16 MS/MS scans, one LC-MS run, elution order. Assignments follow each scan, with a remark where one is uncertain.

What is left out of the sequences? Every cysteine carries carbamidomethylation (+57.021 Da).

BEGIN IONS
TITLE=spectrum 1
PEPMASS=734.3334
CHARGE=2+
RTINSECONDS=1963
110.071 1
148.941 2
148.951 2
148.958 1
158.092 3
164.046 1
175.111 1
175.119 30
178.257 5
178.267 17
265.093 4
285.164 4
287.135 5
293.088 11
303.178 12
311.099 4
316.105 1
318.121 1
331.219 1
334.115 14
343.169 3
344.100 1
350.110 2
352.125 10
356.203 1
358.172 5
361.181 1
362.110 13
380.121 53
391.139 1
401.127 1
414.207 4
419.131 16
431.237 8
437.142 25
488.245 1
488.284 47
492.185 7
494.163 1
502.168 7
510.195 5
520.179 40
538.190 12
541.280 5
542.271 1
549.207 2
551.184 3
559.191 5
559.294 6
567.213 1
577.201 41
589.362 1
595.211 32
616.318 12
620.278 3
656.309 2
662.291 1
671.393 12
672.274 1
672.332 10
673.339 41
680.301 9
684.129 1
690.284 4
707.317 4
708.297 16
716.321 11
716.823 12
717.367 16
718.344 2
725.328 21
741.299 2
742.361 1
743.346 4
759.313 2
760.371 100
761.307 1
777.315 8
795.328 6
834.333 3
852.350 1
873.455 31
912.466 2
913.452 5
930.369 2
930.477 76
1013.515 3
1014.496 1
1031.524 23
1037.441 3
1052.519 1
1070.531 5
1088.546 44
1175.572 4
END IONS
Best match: unidentified

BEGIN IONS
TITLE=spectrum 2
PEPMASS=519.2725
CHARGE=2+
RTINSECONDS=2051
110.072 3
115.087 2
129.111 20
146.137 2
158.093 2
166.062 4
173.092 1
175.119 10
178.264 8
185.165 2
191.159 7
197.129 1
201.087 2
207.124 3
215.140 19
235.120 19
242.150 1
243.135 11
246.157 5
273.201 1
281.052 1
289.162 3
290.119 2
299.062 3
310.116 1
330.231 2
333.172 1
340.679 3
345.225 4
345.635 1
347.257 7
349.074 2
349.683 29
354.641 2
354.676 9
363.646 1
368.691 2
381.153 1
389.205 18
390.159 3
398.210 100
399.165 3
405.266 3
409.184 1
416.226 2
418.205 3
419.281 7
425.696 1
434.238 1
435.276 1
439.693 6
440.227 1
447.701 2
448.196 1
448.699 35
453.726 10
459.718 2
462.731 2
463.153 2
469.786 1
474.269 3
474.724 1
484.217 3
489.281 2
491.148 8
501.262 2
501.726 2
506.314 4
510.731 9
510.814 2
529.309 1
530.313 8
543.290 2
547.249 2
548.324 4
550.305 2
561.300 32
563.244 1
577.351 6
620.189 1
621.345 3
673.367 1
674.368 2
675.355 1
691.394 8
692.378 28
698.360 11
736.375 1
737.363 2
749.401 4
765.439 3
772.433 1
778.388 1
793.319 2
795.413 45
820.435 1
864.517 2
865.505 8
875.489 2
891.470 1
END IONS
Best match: LEPHSEGLR
Estimated confidence: firm
Alternative assignments: none in contention
Explained peaks: H immonium = 110.072, y1-17 = 158.093, y1 = 175.119, internal PH-28 = 207.124, a2 = 215.140, internal PH = 235.120, b2 = 243.135, y6-18^2 = 340.679, y3 = 345.225, y6^2 = 349.683, y7-18^2 = 389.205, y7^2 = 398.210, y8-18^2 = 453.726, y8^2 = 462.731, y4 = 474.269, y5-18 = 543.290, y5 = 561.300, y6 = 698.360, y7-17 = 778.388, y7 = 795.413

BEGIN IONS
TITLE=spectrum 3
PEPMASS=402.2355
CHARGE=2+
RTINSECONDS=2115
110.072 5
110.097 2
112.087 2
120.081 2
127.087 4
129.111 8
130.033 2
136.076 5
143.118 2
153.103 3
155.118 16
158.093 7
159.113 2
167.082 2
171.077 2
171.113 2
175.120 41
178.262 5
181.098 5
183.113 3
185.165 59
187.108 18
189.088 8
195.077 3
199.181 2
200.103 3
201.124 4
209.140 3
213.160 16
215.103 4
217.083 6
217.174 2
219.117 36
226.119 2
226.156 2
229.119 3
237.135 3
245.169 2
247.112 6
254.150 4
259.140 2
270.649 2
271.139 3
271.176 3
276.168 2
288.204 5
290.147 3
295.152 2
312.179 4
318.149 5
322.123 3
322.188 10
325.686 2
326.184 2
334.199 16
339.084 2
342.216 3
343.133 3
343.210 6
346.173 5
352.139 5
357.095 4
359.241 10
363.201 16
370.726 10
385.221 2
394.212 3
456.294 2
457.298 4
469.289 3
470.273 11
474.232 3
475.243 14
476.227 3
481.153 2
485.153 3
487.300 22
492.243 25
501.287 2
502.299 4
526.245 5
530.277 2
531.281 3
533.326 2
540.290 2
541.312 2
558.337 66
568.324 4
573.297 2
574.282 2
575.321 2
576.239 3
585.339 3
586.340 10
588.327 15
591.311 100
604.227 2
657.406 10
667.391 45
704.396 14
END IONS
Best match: VIVESTR
Estimated confidence: firm
Alternative assignments: none in contention
Explained peaks: R-17 immonium = 112.087, y1-17 = 158.093, y1 = 175.120, a2 = 185.165, b2 = 213.160, y2-17 = 259.140, y2 = 276.168, y3-17 = 346.173, y3 = 363.201, y4-18 = 474.232, y4 = 492.243, y5-18 = 573.297, y5-17 = 574.282, y5 = 591.311, y6 = 704.396
Likely also present: M[Oxidation]VAQALR, charge 2, m/z 402.72; its peaks: b2 = 247.112, y2 = 288.204, b3 = 318.149, y3 = 359.241, y4 = 487.300, y5 = 558.337, y6 = 657.406

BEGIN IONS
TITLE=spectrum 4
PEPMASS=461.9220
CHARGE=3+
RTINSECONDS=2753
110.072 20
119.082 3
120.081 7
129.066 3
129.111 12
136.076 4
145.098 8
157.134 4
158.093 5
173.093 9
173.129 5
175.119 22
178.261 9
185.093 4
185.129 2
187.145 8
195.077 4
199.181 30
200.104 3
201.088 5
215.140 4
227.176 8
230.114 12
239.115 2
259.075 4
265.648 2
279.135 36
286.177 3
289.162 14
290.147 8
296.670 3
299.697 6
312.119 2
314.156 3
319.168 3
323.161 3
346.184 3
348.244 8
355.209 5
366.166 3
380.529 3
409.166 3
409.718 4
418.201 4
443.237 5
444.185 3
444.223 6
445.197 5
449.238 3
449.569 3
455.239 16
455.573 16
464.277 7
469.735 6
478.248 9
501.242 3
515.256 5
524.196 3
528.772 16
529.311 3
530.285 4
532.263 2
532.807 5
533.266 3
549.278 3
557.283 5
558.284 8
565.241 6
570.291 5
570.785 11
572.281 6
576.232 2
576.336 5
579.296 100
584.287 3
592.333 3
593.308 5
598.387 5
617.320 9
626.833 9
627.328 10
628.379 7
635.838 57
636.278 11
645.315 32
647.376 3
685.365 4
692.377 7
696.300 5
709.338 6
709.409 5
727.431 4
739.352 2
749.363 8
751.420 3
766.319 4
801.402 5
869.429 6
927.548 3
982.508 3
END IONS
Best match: ILTTHFRPENR
Estimated confidence: firm
Alternative assignments: none in contention
Explained peaks: H immonium = 110.072, F immonium = 120.081, y1-17 = 158.093, y1 = 175.119, internal LT-28 = 187.145, a2 = 199.181, internal LT = 215.140, b2 = 227.176, internal TH = 239.115, y2 = 289.162, y6^2 = 409.718, y3 = 418.201, y7-17^2 = 469.735, y7^2 = 478.248, y4 = 515.256, y8^2 = 528.772, y9-18^2 = 570.291, y9-17^2 = 570.785, y9^2 = 579.296, y10-18^2 = 626.833, y10-17^2 = 627.328, y10^2 = 635.838, prec^2 = 692.377, y6-17 = 801.402

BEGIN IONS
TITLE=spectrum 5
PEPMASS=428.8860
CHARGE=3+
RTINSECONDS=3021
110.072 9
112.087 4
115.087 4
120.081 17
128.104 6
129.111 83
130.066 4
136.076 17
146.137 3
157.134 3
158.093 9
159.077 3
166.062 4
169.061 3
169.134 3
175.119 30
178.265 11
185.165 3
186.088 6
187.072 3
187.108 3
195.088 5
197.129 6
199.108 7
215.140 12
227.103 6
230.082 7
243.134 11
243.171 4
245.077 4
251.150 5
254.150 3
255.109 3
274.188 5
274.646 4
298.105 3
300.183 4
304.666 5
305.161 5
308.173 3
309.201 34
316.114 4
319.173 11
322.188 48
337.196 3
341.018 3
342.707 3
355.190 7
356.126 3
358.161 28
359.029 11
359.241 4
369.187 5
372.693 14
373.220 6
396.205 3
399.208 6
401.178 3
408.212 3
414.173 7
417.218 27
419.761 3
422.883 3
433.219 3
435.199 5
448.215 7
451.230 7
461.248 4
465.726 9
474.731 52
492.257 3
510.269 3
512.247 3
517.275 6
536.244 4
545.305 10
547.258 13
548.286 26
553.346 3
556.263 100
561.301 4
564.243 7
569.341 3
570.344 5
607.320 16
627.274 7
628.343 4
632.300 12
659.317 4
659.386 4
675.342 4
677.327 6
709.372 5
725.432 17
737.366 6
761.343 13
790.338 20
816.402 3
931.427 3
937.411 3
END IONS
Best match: unknown

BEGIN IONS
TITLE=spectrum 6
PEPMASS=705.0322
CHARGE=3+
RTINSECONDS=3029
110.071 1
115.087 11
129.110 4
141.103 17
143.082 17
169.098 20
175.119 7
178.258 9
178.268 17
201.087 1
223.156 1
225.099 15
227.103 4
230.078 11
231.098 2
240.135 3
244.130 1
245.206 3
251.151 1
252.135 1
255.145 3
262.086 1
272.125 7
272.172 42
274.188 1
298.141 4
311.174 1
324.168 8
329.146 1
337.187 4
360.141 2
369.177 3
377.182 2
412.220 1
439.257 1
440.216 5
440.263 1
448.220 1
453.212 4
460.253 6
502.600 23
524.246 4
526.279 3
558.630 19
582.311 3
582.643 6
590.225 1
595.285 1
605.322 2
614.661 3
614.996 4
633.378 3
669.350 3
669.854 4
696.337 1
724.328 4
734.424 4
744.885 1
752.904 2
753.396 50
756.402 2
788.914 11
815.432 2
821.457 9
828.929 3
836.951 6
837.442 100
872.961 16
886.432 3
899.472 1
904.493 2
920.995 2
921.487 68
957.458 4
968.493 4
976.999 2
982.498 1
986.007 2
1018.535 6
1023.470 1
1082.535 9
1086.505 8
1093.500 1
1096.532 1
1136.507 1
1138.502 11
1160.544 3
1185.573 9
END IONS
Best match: unknown

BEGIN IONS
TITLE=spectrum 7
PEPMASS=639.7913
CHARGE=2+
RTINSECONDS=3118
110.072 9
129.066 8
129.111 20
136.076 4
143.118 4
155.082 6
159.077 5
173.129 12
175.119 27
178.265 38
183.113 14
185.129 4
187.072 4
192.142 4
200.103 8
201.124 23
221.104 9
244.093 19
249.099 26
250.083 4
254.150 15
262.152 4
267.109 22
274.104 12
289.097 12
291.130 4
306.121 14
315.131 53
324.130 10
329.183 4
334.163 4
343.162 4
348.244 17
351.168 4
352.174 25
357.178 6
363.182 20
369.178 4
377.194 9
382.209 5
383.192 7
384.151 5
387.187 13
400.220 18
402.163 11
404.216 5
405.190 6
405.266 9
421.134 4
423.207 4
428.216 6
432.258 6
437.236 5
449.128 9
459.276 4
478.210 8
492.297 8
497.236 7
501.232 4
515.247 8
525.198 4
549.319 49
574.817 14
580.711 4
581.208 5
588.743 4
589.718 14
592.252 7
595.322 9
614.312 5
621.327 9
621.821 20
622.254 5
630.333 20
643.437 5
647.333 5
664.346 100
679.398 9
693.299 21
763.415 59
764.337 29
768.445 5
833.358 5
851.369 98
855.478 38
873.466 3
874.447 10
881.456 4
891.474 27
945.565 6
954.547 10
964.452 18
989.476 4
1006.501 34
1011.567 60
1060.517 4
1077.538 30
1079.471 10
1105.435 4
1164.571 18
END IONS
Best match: none found

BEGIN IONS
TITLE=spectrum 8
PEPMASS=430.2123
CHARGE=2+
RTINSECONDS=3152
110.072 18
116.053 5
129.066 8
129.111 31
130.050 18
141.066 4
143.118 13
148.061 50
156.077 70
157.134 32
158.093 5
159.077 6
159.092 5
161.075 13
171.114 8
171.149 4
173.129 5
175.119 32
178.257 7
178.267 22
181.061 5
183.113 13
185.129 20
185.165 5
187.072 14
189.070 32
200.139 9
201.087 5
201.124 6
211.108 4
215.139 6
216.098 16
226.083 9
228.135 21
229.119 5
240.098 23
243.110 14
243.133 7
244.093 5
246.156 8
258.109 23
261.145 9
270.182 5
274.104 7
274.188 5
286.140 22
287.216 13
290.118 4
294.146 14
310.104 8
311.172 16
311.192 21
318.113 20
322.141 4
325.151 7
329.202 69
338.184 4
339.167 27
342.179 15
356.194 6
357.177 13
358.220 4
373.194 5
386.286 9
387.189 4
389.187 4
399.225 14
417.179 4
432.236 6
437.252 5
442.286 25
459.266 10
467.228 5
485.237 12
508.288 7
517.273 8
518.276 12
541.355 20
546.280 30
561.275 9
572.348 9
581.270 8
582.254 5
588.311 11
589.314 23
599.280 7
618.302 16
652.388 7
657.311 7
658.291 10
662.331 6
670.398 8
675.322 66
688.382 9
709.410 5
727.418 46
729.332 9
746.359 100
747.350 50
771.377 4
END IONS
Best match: EQVQNLE
Estimated confidence: fair
Alternative assignments: none in contention
Explained peaks: y1-18 = 130.050, y1 = 148.061, b2-18 = 240.098, y2-18 = 243.133, b2 = 258.109, y2 = 261.145, b3-18 = 339.167, b3 = 357.177, b4-18 = 467.228, b4 = 485.237, b5-18 = 581.270, b5-17 = 582.254, b5 = 599.280
Likely also present: IAENWAR, charge 2, m/z 430.23; its peaks: y1 = 175.119, b2 = 185.129, y2 = 246.156, y3 = 432.236, y4 = 546.280, y5 = 675.322, y6 = 746.359

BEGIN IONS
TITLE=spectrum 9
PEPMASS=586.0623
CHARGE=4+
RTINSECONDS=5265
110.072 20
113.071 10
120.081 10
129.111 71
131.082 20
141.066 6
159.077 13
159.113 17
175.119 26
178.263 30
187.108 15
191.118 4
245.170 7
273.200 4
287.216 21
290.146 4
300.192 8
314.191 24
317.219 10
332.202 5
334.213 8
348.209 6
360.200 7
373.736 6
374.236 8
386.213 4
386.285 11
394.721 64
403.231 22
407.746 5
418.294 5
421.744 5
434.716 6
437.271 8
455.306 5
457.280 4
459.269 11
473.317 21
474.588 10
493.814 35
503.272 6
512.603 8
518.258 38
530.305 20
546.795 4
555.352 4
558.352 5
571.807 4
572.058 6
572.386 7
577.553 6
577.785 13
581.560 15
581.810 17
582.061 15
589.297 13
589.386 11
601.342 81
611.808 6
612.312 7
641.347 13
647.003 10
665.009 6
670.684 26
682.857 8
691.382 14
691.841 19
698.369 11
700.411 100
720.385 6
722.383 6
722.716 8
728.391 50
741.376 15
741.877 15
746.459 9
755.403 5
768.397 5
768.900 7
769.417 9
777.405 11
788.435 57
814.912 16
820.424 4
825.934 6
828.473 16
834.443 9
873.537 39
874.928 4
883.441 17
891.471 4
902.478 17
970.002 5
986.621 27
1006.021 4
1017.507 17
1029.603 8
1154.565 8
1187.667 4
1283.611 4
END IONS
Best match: no confident match

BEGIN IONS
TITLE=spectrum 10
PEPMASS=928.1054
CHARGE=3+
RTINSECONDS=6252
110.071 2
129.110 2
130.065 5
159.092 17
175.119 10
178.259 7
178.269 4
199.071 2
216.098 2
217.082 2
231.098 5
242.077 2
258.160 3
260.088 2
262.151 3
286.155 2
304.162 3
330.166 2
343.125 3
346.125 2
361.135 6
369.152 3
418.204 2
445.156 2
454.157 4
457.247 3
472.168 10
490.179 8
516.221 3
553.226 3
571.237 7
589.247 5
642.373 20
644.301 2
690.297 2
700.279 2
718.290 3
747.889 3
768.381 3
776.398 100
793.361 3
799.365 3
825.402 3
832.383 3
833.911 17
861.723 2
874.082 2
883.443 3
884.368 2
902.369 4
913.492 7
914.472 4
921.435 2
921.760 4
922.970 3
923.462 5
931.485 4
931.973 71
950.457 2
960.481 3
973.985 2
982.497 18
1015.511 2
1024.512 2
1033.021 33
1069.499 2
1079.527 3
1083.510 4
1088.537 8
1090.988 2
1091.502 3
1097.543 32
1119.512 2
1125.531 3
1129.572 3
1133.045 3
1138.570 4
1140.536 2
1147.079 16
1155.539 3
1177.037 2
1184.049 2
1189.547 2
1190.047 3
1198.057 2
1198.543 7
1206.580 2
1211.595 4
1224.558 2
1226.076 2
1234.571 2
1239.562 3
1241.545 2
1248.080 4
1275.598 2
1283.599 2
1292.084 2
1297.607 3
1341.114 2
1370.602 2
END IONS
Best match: no reliable match

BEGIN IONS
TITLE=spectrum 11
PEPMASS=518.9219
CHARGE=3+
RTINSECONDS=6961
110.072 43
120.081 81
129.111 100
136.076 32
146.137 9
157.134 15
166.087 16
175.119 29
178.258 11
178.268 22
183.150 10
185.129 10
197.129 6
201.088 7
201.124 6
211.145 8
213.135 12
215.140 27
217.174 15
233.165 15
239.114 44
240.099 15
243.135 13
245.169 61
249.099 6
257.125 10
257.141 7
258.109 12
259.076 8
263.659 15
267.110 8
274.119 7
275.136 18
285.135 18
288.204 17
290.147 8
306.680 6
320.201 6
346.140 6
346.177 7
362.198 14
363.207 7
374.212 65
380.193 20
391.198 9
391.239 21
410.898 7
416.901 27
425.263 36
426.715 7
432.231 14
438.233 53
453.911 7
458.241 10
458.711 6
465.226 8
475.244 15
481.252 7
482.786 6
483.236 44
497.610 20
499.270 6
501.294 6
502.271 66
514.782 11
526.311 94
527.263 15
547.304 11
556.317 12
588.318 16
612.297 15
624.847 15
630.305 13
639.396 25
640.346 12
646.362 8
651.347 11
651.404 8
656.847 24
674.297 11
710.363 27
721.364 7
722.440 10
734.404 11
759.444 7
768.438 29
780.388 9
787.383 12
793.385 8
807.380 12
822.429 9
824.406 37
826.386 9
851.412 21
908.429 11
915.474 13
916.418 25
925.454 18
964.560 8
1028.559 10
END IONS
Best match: no peptide assigned
Part of the spectrum fits: LEHFIM[Oxidation]ELTHLR, charge 3, m/z 518.94; its peaks: y1 = 175.119, b2 = 243.135, y2 = 288.204, b3 = 380.193, y3 = 425.263, y4 = 526.311, b4 = 527.263, y5 = 639.396, b5 = 640.346, y6 = 768.438, b6 = 787.383, y7 = 915.474, b7 = 916.418, y8 = 1028.559

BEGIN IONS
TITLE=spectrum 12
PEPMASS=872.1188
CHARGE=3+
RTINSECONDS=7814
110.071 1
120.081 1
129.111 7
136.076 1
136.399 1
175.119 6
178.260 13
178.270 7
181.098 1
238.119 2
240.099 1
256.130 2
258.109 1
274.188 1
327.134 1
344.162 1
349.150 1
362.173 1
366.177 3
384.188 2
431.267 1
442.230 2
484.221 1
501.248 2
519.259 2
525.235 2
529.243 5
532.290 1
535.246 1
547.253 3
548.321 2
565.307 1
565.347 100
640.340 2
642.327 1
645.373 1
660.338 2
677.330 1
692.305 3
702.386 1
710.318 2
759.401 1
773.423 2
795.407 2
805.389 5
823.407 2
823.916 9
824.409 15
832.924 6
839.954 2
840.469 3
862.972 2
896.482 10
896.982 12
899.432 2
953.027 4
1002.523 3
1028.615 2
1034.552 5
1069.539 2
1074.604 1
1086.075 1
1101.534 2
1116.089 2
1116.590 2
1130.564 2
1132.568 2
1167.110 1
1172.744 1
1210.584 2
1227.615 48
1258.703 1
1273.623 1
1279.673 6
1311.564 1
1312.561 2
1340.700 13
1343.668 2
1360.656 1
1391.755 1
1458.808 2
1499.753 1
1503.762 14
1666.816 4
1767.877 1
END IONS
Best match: GAGPTYYLPGAAGRPQLTYDPPPVR
Estimated confidence: good
Alternative assignments: none in contention
Explained peaks: Y immonium = 136.076, y1 = 175.119, internal GPT-18 = 238.119, internal GPT = 256.130, y2 = 274.188, internal PTY-18 = 344.162, internal PTY = 362.173, b5-18 = 366.177, b5 = 384.188, a6 = 519.259, internal PTYY = 525.235, b6-18 = 529.243, b6 = 547.253, y5-17 = 548.321, y5 = 565.347, b7-18 = 692.305, b7 = 710.318, a8 = 795.407, b8-18 = 805.389, b8 = 823.407, y17^2 = 896.482, y17^2 M+1 = 896.982, y18^2 = 953.027, y19^2 = 1034.552, b12-18 = 1101.534, y20^2 = 1116.089, y20^2 M+1 = 1116.590

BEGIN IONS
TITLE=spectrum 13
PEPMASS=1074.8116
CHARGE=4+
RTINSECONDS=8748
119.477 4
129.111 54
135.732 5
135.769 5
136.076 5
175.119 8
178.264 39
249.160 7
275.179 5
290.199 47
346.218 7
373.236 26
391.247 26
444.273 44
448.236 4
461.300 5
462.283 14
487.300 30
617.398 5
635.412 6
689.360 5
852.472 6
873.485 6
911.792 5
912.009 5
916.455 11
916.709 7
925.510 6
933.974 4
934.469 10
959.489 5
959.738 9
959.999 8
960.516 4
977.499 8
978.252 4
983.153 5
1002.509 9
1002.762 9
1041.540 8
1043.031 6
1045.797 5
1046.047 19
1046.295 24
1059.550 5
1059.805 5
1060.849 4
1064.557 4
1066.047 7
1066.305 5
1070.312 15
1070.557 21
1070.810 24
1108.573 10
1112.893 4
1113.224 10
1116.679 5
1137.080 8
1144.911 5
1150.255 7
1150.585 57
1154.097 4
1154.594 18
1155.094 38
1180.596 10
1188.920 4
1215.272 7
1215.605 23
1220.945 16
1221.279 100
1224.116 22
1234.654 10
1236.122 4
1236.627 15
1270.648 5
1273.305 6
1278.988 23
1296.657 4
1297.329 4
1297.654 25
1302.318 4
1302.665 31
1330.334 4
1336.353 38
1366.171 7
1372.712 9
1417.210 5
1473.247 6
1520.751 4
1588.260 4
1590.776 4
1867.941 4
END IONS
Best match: unassigned

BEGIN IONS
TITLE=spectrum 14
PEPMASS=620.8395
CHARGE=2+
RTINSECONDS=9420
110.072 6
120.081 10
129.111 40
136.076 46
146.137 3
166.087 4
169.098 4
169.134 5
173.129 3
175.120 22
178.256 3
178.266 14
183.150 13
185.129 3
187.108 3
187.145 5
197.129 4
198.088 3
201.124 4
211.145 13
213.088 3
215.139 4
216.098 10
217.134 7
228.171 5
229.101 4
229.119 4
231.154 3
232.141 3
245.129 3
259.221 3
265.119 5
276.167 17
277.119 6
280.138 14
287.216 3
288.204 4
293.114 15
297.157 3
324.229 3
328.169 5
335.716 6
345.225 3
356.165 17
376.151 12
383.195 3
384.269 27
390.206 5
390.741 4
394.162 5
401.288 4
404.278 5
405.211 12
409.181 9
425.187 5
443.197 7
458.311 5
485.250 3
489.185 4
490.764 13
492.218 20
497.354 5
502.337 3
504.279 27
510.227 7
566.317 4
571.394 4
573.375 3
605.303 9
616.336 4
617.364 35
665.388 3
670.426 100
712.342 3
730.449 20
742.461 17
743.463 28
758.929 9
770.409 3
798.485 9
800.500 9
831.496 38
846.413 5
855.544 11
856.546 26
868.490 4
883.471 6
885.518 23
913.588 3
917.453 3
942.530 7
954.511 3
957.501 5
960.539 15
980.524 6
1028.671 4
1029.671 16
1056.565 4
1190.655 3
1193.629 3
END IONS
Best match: unknown

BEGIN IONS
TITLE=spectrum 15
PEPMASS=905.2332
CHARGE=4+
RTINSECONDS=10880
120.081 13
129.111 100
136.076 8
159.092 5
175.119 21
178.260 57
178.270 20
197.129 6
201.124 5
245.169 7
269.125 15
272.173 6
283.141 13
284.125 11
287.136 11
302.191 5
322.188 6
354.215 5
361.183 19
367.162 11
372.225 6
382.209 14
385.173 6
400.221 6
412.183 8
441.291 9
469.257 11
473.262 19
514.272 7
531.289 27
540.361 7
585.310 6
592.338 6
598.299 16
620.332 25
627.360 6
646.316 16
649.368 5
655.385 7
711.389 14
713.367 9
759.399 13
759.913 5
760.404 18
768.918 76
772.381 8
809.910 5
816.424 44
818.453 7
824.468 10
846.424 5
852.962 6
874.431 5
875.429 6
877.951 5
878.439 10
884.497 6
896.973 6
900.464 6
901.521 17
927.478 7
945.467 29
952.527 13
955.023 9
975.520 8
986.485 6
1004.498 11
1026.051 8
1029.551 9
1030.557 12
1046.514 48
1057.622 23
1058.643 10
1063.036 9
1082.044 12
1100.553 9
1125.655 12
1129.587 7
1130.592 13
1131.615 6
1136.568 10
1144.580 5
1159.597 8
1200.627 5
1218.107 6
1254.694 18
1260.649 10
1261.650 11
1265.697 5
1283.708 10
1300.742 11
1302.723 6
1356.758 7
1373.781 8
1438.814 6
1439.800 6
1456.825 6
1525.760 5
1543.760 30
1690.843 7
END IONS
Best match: not identified

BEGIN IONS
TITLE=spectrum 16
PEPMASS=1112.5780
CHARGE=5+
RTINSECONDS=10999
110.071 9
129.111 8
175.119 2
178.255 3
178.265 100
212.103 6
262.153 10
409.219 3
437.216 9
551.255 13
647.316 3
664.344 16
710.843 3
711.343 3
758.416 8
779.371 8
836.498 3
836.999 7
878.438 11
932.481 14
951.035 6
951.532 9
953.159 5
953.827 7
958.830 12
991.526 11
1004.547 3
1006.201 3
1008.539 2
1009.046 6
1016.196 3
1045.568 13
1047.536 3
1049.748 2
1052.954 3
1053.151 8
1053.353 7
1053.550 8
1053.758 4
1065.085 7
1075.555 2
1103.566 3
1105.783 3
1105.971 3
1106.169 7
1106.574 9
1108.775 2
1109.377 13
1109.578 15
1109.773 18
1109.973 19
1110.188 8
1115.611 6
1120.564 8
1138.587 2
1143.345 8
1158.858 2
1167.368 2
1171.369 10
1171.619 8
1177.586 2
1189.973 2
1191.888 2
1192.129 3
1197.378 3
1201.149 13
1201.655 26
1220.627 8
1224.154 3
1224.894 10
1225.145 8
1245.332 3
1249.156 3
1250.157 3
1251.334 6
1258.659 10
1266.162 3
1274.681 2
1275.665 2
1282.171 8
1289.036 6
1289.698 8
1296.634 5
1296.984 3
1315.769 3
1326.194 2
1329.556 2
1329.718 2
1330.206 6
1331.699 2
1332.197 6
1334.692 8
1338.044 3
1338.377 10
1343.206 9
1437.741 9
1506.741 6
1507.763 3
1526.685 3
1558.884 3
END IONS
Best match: not identified

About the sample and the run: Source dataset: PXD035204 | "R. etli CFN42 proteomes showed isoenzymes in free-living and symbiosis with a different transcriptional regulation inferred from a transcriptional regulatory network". The analysed material came from Rhizobium etli CFN 42. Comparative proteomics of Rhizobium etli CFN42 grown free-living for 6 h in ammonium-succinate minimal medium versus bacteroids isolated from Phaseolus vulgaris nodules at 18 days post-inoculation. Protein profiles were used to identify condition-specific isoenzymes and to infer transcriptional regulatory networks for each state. Recorded for this sample: strain: CFN42; material: free-living cells; setting: free-living culture; time: 6 h growth; medium: minimal medium with ammonium chloride and succinate. Peptides were generated by digestion with trypsin. MS/MS on LTQ, fragmentation by HCD.